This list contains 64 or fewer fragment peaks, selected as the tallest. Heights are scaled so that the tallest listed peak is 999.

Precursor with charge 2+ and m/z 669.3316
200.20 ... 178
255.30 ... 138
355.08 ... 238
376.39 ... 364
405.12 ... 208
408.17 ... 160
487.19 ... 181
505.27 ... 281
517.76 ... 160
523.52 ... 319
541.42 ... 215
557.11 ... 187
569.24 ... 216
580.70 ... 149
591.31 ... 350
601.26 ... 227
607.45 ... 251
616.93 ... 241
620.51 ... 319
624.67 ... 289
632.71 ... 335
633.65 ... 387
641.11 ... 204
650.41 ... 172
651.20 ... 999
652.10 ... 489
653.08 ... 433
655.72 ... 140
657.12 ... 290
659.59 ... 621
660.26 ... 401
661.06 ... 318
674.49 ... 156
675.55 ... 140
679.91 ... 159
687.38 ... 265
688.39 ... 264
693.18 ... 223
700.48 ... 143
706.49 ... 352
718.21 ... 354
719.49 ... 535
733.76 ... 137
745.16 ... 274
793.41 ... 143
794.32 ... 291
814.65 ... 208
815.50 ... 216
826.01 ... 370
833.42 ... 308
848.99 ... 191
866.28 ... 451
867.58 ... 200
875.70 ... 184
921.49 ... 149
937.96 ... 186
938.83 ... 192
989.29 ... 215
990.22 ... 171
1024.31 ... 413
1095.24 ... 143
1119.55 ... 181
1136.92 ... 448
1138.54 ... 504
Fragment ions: 376.39 = y3 +TQK, 505.27 = y4 +E, 620.51 = y5 +D, 719.49 = y6 +V, 866.28 = y7 +F, 1024.31 = y9 +SA, 569.24 = y10++ +L, 718.21 = b7, 833.42 = b8 +D, 487.19 = y4-H2O, 1119.55 = y10-H2O, 601.26 = b6-H2O, 700.48 = b7-H2O, 815.50 = b8-H2O, 660.26 = parent-H2O++
Matches:
* EALSAFVDETQK 99%
Elemental formula: C58H92N14O22
Precursor error: -1.8 ppm
Share of listed intensity explained: 26%
Cleavages seen: 7 of 11
Protein match: Argininosuccinate synthase (argG, A0A4P9C4Q6)
Protein positions: 324-335
Species: Eubacterium maltosivorans
Stretches of unproven order: E1-A2, S4-A5, T10-K12

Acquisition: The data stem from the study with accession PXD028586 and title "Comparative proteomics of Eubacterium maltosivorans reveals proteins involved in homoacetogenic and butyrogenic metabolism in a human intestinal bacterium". Sample from Eubacterium maltosivorans. The sample: material: cells; time: late exponential phase. The digesting enzyme was trypsin. Which instrument and fragmentation? LTQ Orbitrap and CID. Expect fragment mass errors of up to 0.5 m/z.